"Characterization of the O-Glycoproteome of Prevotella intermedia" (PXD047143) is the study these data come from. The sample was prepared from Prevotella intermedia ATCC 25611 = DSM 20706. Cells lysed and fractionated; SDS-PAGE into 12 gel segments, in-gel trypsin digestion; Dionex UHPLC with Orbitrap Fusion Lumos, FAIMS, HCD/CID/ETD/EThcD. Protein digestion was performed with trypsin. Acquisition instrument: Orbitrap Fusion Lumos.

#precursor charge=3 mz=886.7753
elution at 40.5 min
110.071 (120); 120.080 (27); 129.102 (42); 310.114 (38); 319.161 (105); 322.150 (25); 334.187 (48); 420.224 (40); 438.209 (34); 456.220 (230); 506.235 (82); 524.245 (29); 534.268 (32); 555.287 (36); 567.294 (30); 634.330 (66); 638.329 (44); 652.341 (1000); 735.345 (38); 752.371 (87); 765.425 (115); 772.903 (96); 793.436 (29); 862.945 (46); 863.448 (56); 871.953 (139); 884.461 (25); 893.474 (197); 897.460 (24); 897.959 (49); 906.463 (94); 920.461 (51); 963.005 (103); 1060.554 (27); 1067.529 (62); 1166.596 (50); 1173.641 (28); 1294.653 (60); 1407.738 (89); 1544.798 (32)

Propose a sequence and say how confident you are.
1. KGAYFANPAFVQIHPTC(+47.98)IPVHGDK (prob. 90%)

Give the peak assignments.
m/z 319.161: y3+ +GDK
m/z 456.220: y4+ +H
m/z 555.287: y5+ +V
m/z 652.341: y6+ +P
m/z 765.425: y7+ +I
m/z 420.224: b4+
m/z 567.294: b5+ +F
m/z 638.329: b6+ +A
m/z 752.371: b7+ +N
m/z 920.461: b9+ +PA
m/z 1067.529: b10+ +F
m/z 534.268: b10++
m/z 1166.596: b11+ +V
m/z 1294.653: b12+ +Q
m/z 1407.738: b13+ +I
m/z 1544.798: b14+ +H
m/z 772.903: b14++
m/z 871.953: b16++ +PT
m/z 129.102: y1-H2O+
m/z 438.209: y4-H2O+
m/z 634.330: y6-H2O+
m/z 120.080: b3-H2O++
m/z 735.345: b7-NH3+
m/z 862.945: b16-H2O++
m/z 310.114: internal-HGD
m/z 334.187: internal-PVH
m/z 506.235: internal-PVHGD
m/z 110.071: imm H
m/z 863.448: b16-H2O++ 13C

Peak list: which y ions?
y3, y4, y5, y6 and y7.

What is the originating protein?
succinate dehydrogenase (sdhA, A0A0S3UKA6), residues 255 to 278.

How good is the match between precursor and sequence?
Theoretical m/z 886.7760; mass error -0.7 ppm.

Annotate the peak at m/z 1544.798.
Identity of m/z 1544.798: b14+ - the first 14 residues (KGAYFANPAFVQIH), charge 1+.